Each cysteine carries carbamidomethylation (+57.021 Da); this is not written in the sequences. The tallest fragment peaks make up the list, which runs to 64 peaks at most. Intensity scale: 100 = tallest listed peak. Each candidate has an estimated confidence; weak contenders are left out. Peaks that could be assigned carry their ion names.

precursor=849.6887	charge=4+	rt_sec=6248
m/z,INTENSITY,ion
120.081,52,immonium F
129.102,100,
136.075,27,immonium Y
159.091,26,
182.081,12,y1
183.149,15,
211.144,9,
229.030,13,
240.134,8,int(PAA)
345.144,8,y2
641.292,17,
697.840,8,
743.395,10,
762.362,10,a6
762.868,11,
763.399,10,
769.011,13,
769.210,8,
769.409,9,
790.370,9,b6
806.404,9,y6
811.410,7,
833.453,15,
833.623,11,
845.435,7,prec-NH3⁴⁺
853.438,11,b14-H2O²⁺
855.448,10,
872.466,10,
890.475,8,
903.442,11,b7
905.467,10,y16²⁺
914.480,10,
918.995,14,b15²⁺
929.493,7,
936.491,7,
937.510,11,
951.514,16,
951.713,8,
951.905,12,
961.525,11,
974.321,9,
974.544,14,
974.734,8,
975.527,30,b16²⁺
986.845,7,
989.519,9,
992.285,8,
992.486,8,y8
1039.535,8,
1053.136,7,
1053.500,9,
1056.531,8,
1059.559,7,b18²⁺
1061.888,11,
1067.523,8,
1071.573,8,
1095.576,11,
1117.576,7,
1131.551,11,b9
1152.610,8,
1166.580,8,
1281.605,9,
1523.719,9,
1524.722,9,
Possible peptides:
- KLICCDILDVLDKHLIPAANTGESKVFYY, probability 0.90
Modifications: only the fixed ones | Formula: C154H243N37O45S2 | Calculated monoisotopic mass: 3394.7305 Da | Precursor error: -1.4 ppm | Explained intensity: 30% | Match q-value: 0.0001 | Neutral mass: 3394.726 Da | Order taken from the database: K1-D6, L8-D9, V10-K13, H14-L15, P17-A18, A19-T21, G22-E23, S24-F27

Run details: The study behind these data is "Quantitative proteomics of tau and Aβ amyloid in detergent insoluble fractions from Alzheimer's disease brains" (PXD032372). The specimen is from Homo sapiens. Sample details: material: frontal cortex; clinical group: Alzheimer's disease. The enzyme used for digestion was Lys-N. Instrument: Orbitrap Eclipse (fragmentation by HCD).